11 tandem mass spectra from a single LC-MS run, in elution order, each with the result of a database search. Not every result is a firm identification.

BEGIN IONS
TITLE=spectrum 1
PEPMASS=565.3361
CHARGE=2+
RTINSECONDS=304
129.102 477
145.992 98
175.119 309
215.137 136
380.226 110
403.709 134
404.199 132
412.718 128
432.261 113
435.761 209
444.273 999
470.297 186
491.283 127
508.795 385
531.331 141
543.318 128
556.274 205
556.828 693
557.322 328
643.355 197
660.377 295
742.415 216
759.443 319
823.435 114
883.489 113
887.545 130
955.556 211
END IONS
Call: IEKVEVTRR
Conf.: 0.98
Peak assignments: 175.119 y1, 215.137 a2, 380.226 y6^2+, 432.261 y3, 435.761 y7-NH3^2+, 444.273 y7^2+, 470.297 b4, 508.795 y8^2+, 531.331 y4, 556.828 prec-NH3^2+, 643.355 y5-NH3, 660.377 y5, 742.415 y6-NH3, 759.443 y6, 887.545 y7, 955.556 b8

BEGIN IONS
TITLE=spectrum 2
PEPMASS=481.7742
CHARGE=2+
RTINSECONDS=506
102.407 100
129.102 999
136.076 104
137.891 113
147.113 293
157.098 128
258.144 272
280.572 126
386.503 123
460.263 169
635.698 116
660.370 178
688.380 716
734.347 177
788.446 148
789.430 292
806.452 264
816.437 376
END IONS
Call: GVFRVEQK
Conf.: 0.70
Peak assignments: 129.102 a2, 147.113 y1, 157.098 b2, 258.144 y2-NH3, 460.263 b4, 688.380 b6, 788.446 y6-H2O, 789.430 y6-NH3, 806.452 y6, 816.437 b7

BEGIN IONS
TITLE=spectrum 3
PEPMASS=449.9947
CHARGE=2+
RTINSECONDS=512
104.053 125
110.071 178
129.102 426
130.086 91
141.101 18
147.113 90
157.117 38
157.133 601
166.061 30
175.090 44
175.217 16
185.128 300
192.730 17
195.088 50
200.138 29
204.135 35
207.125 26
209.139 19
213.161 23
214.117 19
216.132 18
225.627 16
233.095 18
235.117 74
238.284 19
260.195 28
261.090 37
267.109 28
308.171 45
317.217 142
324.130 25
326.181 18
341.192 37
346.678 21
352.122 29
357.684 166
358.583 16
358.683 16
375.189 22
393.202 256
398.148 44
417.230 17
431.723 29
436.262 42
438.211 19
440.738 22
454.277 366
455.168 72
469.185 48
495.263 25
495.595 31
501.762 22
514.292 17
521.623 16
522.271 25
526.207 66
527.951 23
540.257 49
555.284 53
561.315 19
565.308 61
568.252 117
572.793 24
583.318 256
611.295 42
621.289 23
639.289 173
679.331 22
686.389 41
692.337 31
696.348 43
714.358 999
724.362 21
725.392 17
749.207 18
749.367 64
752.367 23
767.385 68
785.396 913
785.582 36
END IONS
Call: not identified

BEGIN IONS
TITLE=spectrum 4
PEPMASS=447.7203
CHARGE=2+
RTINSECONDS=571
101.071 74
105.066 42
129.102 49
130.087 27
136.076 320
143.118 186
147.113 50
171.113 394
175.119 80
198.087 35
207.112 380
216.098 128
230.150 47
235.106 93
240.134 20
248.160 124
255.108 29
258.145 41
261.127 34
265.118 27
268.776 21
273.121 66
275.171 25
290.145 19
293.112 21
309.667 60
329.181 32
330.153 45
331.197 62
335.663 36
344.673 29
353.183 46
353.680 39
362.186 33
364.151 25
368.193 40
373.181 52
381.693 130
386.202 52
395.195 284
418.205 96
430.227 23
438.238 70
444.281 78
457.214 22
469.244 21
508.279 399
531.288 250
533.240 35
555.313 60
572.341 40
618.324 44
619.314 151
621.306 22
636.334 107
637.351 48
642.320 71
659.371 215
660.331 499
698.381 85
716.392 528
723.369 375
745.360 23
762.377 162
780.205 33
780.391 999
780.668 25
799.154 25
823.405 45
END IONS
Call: AYELQDR
Conf.: 0.95
Peak assignments: 101.071 immonium Q, 136.076 immonium Y, 175.119 y1, 207.112 a2, 235.106 b2, 273.121 y2-NH3, 290.145 y2, 364.151 b3, 418.205 y3, 531.288 y4, 642.320 y5-H2O, 660.331 y5
Apparently also in the isolation window: LGSQIM[+15.9949]TK (2+), giving 147.113 y1, 171.113 b2, 248.160 y2, 258.145 b3, 386.202 b4, 395.195 y3, 508.279 y4, 636.334 y5, 723.369 y6, 780.391 y7

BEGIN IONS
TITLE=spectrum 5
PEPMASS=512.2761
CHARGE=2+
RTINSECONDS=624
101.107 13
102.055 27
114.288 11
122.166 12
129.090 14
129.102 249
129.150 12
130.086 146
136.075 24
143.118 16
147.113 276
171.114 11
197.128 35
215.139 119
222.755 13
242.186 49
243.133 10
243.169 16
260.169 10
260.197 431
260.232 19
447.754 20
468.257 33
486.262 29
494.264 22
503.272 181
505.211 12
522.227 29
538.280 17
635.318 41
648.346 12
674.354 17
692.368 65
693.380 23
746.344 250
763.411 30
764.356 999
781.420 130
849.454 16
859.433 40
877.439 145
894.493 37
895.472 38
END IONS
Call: ELSRYDLK
Conf.: 0.90
Peak assignments: 101.107 immonium K, 102.055 a1, 129.102 y1-H2O, 130.086 y1-NH3, 136.075 immonium Y, 147.113 y1, 215.139 a2, 242.186 y2-H2O, 243.133 b2, 243.169 y2-NH3, 260.197 y2, 447.754 y7^2+, 468.257 b4-H2O, 486.262 b4, 503.272 prec-H2O^2+, 522.227 int. SRYD, 746.344 b6-H2O, 763.411 y6-H2O, 764.356 b6, 781.420 y6, 859.433 b7-H2O, 877.439 b7

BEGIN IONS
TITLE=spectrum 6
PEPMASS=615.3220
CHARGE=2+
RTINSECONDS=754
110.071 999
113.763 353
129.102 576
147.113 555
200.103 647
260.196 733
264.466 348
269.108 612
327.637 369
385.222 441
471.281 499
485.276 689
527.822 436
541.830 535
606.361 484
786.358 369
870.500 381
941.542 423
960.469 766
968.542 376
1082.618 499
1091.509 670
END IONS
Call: none found

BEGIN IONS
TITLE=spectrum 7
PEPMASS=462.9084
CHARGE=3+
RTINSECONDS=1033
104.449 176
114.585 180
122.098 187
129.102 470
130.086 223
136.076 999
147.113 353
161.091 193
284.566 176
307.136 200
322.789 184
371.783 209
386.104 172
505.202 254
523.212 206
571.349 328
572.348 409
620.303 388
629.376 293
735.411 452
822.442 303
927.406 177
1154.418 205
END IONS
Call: no peptide assigned

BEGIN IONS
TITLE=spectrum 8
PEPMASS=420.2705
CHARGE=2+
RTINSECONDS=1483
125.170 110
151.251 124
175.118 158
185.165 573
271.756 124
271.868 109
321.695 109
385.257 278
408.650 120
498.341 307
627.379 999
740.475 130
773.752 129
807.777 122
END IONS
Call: VIELPIR
Conf.: 0.95
Peak assignments: 175.118 y1, 185.165 a2, 385.257 y3, 498.341 y4, 627.379 y5, 740.475 y6

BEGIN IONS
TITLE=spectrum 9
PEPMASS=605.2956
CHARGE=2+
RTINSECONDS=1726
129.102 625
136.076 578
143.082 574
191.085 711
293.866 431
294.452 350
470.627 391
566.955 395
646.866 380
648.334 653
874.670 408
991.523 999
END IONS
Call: SMTELMEQLK
Conf.: 0.60
Peak assignments: 129.102 y1-H2O, 191.085 a2, 648.334 y5, 991.523 y8

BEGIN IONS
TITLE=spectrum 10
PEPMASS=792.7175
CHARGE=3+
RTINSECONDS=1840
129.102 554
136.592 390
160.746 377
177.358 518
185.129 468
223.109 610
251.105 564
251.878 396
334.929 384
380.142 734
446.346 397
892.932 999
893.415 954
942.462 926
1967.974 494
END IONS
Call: SYELVFDVEKGDFEKAGEASR
Conf.: 0.60
Peak assignments: 223.109 a2, 251.105 b2, 380.142 b3, 892.932 y16^2+, 942.462 y17^2+

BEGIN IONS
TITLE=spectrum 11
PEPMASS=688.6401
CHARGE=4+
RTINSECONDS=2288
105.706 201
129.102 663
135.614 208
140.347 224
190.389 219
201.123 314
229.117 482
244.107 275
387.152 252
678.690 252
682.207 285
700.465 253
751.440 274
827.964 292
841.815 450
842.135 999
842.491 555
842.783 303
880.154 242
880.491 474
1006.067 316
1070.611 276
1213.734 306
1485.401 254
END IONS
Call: LDAEAIKGWLANGAKPTDTVQALLKK
Conf.: 0.90
Peak assignments: 129.102 y1-H2O, 201.123 a2, 229.117 b2, 387.152 int. DAEA, 700.465 y6, 751.440 y21^3+, 827.964 y16^2+, 841.815 y24^3+, 880.154 y25^3+, 880.491 y25^3+ 13C, 1006.067 y19^2+

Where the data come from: The sample derives from Eubacterium maltosivorans. Eubacterium maltosivorans, a human gut bacterium, was grown on different quaternary amines (carnitine, choline, betaine) and a further condition to identify proteins such as trimethylamine methyltransferases and bacterial microcompartment proteins involved in their degradation. Each condition was done in two biological replicates and analysed by shotgun proteomics. Experimental condition: material: cells; medium: basal medium with 2.5 g/L peptone and 2.5 g/L yeast extract; time: late exponential phase. The protease here was trypsin. Data were collected with HCD fragmentation on Orbitrap Exploris 480.